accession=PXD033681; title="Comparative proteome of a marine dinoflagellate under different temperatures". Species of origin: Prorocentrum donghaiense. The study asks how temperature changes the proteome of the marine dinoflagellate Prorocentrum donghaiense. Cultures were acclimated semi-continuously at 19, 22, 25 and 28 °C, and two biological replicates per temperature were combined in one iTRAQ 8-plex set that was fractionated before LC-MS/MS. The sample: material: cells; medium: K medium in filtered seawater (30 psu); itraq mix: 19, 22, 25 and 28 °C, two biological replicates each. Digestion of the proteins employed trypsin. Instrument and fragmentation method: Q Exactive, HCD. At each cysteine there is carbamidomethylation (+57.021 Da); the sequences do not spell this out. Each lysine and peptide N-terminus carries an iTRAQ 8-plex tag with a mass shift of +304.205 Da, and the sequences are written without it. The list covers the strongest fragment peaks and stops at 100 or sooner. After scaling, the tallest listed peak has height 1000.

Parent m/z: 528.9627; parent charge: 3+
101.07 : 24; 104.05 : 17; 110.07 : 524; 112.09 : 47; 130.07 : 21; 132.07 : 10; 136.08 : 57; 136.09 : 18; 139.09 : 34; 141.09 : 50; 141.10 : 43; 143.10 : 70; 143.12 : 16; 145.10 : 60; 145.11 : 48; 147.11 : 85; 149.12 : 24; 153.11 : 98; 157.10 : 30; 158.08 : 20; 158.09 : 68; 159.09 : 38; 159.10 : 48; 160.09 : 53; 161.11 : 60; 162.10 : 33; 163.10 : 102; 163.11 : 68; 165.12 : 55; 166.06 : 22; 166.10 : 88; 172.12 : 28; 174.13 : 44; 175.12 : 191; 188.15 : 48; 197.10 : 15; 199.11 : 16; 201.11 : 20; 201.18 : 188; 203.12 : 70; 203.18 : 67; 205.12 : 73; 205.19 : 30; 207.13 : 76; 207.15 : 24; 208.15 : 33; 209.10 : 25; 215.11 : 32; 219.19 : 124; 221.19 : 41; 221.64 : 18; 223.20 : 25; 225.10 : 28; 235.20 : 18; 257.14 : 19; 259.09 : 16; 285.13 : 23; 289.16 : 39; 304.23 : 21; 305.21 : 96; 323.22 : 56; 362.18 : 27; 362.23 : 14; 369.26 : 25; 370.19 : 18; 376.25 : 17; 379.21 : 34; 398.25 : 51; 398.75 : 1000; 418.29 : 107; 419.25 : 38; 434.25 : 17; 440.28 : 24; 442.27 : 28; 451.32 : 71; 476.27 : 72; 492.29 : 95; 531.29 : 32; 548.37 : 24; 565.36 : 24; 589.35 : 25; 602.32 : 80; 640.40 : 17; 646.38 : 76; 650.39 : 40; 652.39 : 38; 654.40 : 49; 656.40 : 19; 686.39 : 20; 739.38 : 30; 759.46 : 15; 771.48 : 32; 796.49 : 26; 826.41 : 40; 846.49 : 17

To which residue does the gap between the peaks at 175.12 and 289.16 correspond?
Between the peaks lies a gap of 114.04, matching asparagine (N), for which the residue mass is 114.04.

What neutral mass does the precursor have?
1583.866 Da. Working: subtract the proton mass 1.00728 from the m/z, then multiply by 3.

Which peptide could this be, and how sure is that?
- NGLGLSHALENR, confident, 99%

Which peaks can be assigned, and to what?
110.07 H immonium, 112.09 R-NH3 immonium, 158.09 y1-NH3, 175.12 y1, 257.14 y4-H2O 2+, 289.16 y2, 305.21 intact tag, 370.19 y6 2+, 419.25 b1, 476.27 b2, 531.29 y4, 589.35 b3, 602.32 y5, 646.38 b4, 739.38 y6, 759.46 b5, 826.41 y7, 846.49 b6